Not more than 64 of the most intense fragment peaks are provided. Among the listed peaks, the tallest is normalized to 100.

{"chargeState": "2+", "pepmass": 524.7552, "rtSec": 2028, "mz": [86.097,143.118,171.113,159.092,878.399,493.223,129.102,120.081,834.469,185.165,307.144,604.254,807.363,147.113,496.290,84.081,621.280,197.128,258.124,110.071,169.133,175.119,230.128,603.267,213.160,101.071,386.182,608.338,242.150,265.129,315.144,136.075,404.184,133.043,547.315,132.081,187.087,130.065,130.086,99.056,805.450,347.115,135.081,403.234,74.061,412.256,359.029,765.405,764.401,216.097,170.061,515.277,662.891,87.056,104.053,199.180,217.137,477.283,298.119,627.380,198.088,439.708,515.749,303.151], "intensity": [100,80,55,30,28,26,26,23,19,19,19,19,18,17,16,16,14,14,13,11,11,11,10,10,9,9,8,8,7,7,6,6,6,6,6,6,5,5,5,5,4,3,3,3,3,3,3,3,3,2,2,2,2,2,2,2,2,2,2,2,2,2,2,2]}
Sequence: GLAWQWC[Carbamidomethyl]K
P(correct): 99%
Formula: C49H69N13O11S | Error: -0.2 ppm | Matched intensity: 69% | Bonds covered: 6 of 7 | Species: Homo sapiens | Measured neutral mass: 1047.496 Da | Order not shown by the fragments: G1-L2
Assigned peaks: imm L/I (86.097); a2 (143.118); b2 (171.113); imm W (159.092); y6 (878.399); y3 (493.223); y1-H2O (129.102); y2 (307.144); y4-NH3 (604.254); y5 (807.363); y1 (147.113); imm K-NH3 (84.081); y4 (621.280); int. AW (258.124); int. AW-CO (230.128); y4-H2O (603.267); imm Q (101.071); int. AWQ (386.182); b3 (242.150); int. WQ (315.144); y5++ (404.184); imm C(cam) (133.043); y1-NH3 (130.086); int. WC[Carbamidomethyl] (347.115); parent-H2O++ (515.749)

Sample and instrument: The sample derives from Homo sapiens. Experimental condition: run type: fraction series; strain: Hep3B; material: cells; health: hepatocellular carcinoma; method: Q Exactive, data-dependent LC-MS/MS; fraction: fraction 15. Peptides were fragmented with HCD.